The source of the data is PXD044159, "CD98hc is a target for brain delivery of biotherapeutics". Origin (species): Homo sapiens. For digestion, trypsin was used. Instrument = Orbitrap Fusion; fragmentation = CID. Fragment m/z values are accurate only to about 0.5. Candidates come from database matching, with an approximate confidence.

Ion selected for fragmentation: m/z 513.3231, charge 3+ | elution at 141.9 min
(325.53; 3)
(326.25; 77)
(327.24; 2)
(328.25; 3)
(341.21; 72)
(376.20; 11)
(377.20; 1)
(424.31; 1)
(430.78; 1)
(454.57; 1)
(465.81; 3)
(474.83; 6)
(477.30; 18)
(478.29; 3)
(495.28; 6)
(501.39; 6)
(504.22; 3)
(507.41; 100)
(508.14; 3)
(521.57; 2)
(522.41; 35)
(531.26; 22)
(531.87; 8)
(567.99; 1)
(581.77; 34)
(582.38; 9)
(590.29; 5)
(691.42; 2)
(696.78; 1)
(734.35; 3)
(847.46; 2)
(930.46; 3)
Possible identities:
  (+229.16)-EYLVLTLTK(+229.16) [near certain]
Mods: a TMT 6/10/11-plex tag on the N-terminus and a TMT 6/10/11-plex tag on K9
Chemical formula: C67[13C]8H126N12[15N]2O19
Theoretical neutral mass: 1536.9533 Da
Explained intensity: 55%
Bond coverage: 5 of 8
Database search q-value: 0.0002
Observed mass: 1536.947 Da
Order not shown by the fragments: E1-V4
Explained peaks: {"507.41": "prec-H2O^3+", "522.41": "b7-H2O^2+ or b2", "581.77": "b8^2+", "531.26": "b7^2+", "477.30": "y2", "376.20": "y1", "474.83": "b6^2+", "465.81": "b6-H2O^2+", "478.29": "y2 isotope", "734.35": "b4", "504.22": "b2-H2O", "930.46": "b6-H2O", "847.46": "b5", "691.42": "y4", "377.20": "y1 isotope"}